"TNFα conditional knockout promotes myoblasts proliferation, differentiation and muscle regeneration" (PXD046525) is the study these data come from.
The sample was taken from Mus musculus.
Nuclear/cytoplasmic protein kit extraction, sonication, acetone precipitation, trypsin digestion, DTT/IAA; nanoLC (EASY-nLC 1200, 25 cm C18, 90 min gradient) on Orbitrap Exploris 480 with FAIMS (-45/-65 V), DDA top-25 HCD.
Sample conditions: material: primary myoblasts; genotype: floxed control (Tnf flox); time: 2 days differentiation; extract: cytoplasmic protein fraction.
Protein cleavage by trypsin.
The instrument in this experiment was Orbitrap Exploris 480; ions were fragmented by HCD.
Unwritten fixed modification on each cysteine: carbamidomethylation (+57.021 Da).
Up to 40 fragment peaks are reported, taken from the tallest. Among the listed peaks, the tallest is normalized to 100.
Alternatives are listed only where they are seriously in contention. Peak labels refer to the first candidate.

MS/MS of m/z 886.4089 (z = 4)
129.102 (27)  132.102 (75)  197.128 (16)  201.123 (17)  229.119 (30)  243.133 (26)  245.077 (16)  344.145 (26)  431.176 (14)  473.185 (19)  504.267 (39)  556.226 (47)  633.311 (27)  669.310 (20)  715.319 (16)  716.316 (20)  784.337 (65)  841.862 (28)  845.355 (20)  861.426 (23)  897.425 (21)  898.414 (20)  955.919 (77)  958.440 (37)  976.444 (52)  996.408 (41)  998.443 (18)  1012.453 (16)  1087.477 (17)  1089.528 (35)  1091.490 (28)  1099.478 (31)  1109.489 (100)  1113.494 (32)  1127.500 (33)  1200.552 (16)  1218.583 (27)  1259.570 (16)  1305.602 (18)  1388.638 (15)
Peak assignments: {"132.102": "y1", "197.128": "PV internal", "201.123": "LS internal", "229.119": "VE internal", "243.133": "y2-H2O", "245.077": "ED internal", "344.145": "VED internal", "431.176": "DLSD internal", "473.185": "EDDI internal", "504.267": "y4", "556.226": "PVEDD internal", "633.311": "y5", "669.310": "PVEDDI internal", "784.337": "b14 2+", "841.862": "b15 2+", "861.426": "y7", "898.414": "b16 2+", "955.919": "b17 2+", "958.440": "y8-H2O", "976.444": "y8", "996.408": "b9-H2O", "1012.453": "b18 2+", "1089.528": "y9", "1109.489": "b10-H2O", "1113.494": "b20 2+", "1127.500": "b10", "1200.552": "y10-H2O", "1218.583": "y10", "1305.602": "b12-H2O"}
Interpretation: EPWDGKDGELPVEDDIDLSDVELDDLEKDEL
Confidence in the match: fairly high, 90%
Other candidates: none
Intensity explained: 81%
Bonds covered: 14 of 30
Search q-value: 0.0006
Source protein: Protein disulfide-isomerase A6 (Pdia6, Q922R8)
Species: Mus musculus
Neutral mass: 3541.606 Da
Stretches of unproven order: E1-L10, P11-D14, S19-D20, D25-L26, K28-E30